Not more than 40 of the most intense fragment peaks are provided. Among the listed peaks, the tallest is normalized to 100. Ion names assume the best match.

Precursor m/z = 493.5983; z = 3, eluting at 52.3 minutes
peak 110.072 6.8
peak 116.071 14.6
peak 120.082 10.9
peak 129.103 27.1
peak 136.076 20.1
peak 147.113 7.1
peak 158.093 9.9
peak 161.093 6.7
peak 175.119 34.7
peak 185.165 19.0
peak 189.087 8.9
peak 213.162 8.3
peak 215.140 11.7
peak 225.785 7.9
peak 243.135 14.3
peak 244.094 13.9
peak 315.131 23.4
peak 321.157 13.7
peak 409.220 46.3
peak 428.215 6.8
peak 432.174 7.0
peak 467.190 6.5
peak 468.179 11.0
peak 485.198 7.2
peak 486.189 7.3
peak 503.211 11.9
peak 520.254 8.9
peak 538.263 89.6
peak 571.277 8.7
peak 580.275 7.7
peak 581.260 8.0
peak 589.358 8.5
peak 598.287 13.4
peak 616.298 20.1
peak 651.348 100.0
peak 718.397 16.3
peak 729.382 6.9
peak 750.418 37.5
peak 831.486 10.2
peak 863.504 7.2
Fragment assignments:
ion	m/z
y1+ +R	175.119
y3+ +AY	409.220
y4+ +E	538.263
y5+ +I	651.348
y6+ +V	750.418
y7+ +L	863.504
b2+ +ST	189.087
b4+ +NE	432.174
b5+ +A	503.211
b6+ +L	616.298
b7+ +L	729.382
y1-NH3+	158.093
y2-NH3+	321.157
y4-H2O+	520.254
b5-H2O+	485.198
b5-NH3+	486.189
b6-H2O+	598.287
a2+	161.093
LV-CO internal	185.165
LV internal	213.162
IE-CO internal	215.140
IE internal	243.135
NE internal	244.094
NEA internal	315.131
NEAL internal	428.215
imm(Y)	136.076
Top hit: STNEALLVIEAYR
Estimated probability: 99%
Other possibilities: none close
Molecular formula: C65H107N17O22
Calculated mass: 1477.7777 Da
Explained intensity: 79%
Bond coverage: 9 of 12
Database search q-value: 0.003
Neutral mass: 1477.773 Da

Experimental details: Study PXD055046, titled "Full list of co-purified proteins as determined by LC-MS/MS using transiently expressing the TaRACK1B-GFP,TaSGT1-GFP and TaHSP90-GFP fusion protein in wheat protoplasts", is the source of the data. The sample is from Triticum aestivum. Recorded for this sample: material: protoplasts; genotype: transient expression of TaSGT1-GFP; treatment: bait TaSGT1-GFP; time: 16 h after transfection; extract: immunoprecipitation eluate. The peptides result from digestion with trypsin. These are HCD spectra.